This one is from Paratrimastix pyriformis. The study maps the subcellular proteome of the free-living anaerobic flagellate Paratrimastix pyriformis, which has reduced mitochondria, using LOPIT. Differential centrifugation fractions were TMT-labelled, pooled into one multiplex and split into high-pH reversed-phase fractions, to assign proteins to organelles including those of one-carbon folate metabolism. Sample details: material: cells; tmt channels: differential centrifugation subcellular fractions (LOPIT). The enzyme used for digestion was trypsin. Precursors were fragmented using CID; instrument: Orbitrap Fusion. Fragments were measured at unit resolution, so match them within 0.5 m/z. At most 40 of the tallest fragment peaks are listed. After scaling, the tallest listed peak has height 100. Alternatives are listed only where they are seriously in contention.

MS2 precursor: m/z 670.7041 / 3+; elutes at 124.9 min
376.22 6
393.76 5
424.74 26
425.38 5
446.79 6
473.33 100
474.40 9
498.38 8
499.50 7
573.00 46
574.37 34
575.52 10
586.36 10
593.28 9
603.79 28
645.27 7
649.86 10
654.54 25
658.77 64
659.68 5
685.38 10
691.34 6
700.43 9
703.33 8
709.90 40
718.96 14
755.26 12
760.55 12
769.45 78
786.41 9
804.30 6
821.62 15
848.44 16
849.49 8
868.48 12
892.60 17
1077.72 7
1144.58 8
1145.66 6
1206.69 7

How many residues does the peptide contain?
Peptide length = 14 residues.

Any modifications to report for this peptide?
Yes. To report: a TMT 6/10/11-plex tag on the N-terminus and a TMT 6/10/11-plex tag on K14.

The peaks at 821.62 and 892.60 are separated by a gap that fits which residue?
The interval measures 70.98 and matches alanine (A), residue mass 71.04.

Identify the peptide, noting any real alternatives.
[TMT6plex]-MLSLFAGQETETPK[TMT6plex]
Reliability: 0.99

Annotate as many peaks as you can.
y1: 376.22
b6²⁺: 446.79
y2: 473.33
y3: 574.37
y3 iso1: 575.52
y9-H2O²⁺: 586.36
b9²⁺: 603.79
b10-H2O²⁺: 645.27
b10²⁺: 654.54
y4-H2O: 685.38
y4: 703.33
b11-H2O²⁺: 709.90
b11²⁺: 718.96
y5-H2O: 786.41
b5: 821.62
b6: 892.60
b8: 1077.72
b9: 1206.69

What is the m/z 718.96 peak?
The ion b11²⁺ gives the peak at m/z 718.96; it corresponds to the first 11 residues (MLSLFAGQETE), charge 2+.